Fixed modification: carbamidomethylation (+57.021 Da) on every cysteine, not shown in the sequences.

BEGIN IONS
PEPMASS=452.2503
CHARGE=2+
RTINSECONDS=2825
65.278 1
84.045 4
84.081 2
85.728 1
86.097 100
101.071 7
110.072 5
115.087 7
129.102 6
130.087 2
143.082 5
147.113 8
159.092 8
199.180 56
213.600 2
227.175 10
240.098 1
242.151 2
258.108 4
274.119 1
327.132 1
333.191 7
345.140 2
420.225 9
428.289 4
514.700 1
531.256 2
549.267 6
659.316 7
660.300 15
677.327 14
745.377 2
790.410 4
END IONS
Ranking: {"LLQESWK": 0.99}
Formula: C42H66N10O12; Monoisotopic mass: 902.4862 Da; Precursor mass error: -0.1 ppm; Bonds covered: 6 of 6; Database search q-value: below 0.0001; Residues whose order the peaks leave open: none
Marked peaks: 147.113 is y1 | 333.191 is y2 | 420.225 is y3 | 549.267 is y4 | 677.327 is y5 | 790.410 is y6 | 227.175 is b2 | 129.102 is y1-H2O | 130.087 is y1-NH3 | 531.256 is y4-H2O | 659.316 is y5-H2O | 660.300 is y5-NH3 | 199.180 is a2 | 240.098 is internal QE-H2O | 242.151 is internal LQ | 258.108 is internal QE | 274.119 is internal SW | 327.132 is internal QES-H2O | 345.140 is internal QES | 84.045 is E-H2O immonium | 84.081 is K-NH3 immonium | 86.097 is L/I immonium | 101.071 is Q immonium | 159.092 is W immonium

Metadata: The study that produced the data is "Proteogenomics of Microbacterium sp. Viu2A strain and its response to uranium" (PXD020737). Material from Microbacterium sp. was analysed. Sample conditions: strain: Viu2A. Digestion of the proteins employed trypsin. Acquisition instrument: Q Exactive HF.